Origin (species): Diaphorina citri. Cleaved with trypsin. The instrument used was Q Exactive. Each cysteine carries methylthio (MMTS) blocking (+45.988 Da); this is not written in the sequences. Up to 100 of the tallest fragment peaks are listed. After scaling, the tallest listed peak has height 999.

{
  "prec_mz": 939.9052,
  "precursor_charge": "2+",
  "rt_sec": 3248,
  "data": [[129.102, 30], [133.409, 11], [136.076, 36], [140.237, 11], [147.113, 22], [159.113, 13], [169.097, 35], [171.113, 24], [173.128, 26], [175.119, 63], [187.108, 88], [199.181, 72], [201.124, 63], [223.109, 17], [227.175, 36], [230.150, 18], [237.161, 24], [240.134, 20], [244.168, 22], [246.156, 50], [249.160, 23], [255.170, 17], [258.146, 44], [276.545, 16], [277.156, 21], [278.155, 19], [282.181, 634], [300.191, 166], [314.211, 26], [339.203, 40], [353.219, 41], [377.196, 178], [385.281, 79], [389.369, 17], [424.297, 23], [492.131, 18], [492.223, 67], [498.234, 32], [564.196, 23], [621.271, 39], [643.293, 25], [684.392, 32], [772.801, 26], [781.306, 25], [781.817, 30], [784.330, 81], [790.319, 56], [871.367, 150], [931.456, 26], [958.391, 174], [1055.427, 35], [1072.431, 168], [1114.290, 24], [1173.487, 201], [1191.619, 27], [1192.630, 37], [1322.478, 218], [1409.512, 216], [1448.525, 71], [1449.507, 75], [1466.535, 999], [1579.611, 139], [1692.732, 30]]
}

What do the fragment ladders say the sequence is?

The precursor's neutral mass is 1877.796 Da, given m/z 939.9052 and charge 2+.

y ions read from the C-terminal end; the starting point is water plus a proton (19.018):
y1 175.119: +156.101 = R
y2 246.156: +71.037 = A
y3 377.196: +131.040 = M
y4 492.223: +115.027 = D
y5 621.271: +129.048 = E
y6 784.330: +163.059 = Y
y7 871.367: +87.037 = S
y8 958.391: +87.024 = S
y9 1072.431: +114.040 = N
y10 1173.487: +101.056 = T
y11 1322.478: +148.991 = C(+45.99)
y12 1409.512: +87.034 = S
y13 1466.535: +57.023 = G
y14 1579.611: +113.076 = L/I
From the last y ion to the intact peptide (MH+): 299.19 = a gap, left open

The b ladder begins at 1.007 (a proton) and is read from the N-terminus:
b2 187.108: +186.101 = possibly S + V
b3 300.191: +113.083 = L/I

Putting the steps together: [186.101]LLGSCTNSSYEDMAR. This is not a full sequence. L = Leu or Ile.

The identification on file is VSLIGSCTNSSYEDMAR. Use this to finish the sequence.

- VS: calculated 186.100, observed 186.101
The whole peptide comes to 1877.796 Da, against 1877.796 measured.

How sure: very high
Fragment ions: 1466.535 = y13; 282.181 = b3-H2O; 1322.478 = y11; 1409.512 = y12; 1173.487 = y10; 377.196 = y3; 958.391 = y8; 1072.431 = y9; 300.191 = b3; 871.367 = y7; 1579.611 = y14; 187.108 = b2; 784.330 = y6; 1449.507 = y13-NH3; 199.181 = internal LI-CO; 1448.525 = y13-H2O; 492.223 = y4; 201.124 = internal SL; 175.119 = y1; 790.319 = y14(2+); 246.156 = y2; 258.146 = internal IGS; 621.271 = y5; 227.175 = internal LI; 136.076 = immonium Y; 169.097 = b2-H2O; 173.128 = internal SL-CO; 781.306 = y14-H2O(2+); 171.113 = internal IG; 240.134 = internal IGS-H2O; 159.113 = a2